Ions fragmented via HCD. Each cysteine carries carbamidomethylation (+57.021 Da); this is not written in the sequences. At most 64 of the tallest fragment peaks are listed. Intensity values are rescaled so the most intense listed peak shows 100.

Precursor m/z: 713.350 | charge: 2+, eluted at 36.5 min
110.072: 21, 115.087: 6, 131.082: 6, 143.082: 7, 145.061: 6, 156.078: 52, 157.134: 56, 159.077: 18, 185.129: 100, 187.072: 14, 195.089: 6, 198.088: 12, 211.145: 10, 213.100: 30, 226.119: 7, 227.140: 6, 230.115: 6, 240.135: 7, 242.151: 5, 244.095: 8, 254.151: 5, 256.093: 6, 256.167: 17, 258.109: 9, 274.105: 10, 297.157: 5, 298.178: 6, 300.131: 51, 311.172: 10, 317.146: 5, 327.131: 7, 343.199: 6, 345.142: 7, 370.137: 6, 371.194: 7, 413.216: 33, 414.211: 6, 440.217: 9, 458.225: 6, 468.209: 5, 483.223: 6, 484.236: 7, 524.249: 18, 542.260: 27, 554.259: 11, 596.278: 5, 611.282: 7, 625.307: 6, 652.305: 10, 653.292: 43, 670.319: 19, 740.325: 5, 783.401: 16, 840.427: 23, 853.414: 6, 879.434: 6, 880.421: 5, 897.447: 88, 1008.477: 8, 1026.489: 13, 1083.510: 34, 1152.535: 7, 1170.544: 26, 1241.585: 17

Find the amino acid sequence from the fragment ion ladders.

Neutral precursor mass: 1424.685 Da, from m/z 713.350 at charge 2+.

Stepping through the y ions from the C-terminus, beginning from water plus a proton (19.018):
y1 156.078: +137.060 = H
y2 213.100: +57.022 = G
y3 300.131: +87.031 = S
y4 413.216: +113.085 = L/I
y5 542.260: +129.044 = E
y6 670.319: +128.059 = Q
y7 783.401: +113.082 = L/I
y8 840.427: +57.026 = G
y9 897.447: +57.020 = G
y10 1026.489: +129.042 = E
y11 1083.510: +57.021 = G
y12 1170.544: +87.034 = S
y13 1241.585: +71.041 = A
MH+ exceeds the last y ion by 184.11, corresponding to a mass that would fit A + L/I

Series: b; read from: N-terminus; start: a proton (1.007):
b2 185.129: +184.122 = a mass that would fit A + L/I
b3 256.167: +71.038 = A
b4 343.199: +87.032 = S

These steps get as far as {184.122}ASGEGGLQELSGH, leaving the gaps open. Each L may be isoleucine.

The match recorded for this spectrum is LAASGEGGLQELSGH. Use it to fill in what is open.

184.122 = LA (calculated 184.121)
Total: 1424.690 Da calculated, 1424.685 Da from the precursor.

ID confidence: probable, 90%
Matched peaks: 110.072 [H immonium]; 115.087 [int. AA-CO]; 131.082 [int. AS-CO]; 143.082 [int. AA]; 145.061 [int. SG]; 156.078 [y1]; 157.134 [a2]; 159.077 [int. AS]; 185.129 [b2]; 187.072 [int. GE]; 195.089 [y2-H2O]; 213.100 [y2]; 230.115 [int. AAS]; 242.151 [int. LQ]; 244.095 [int. GEG]; 256.093 [int. SGE-H2O]; 256.167 [b3]; 258.109 [int. QE]; 274.105 [int. SGE]; 300.131 [y3]; 343.199 [b4]; 345.142 [int. ASGE]; 371.194 [int. LQE]; 413.216 [y4]; 458.225 [int. QELS]; 524.249 [y5-H2O]; 542.260 [y5]; 652.305 [y6-H2O]; 653.292 [y6-NH3]; 670.319 [y6]; 783.401 [y7]; 840.427 [y8]; 879.434 [y9-H2O]; 880.421 [y9-NH3]; 897.447 [y9]; 1008.477 [y10-H2O]; 1026.489 [y10]; 1083.510 [y11]; 1152.535 [y12-H2O]; 1170.544 [y12]; 1241.585 [y13]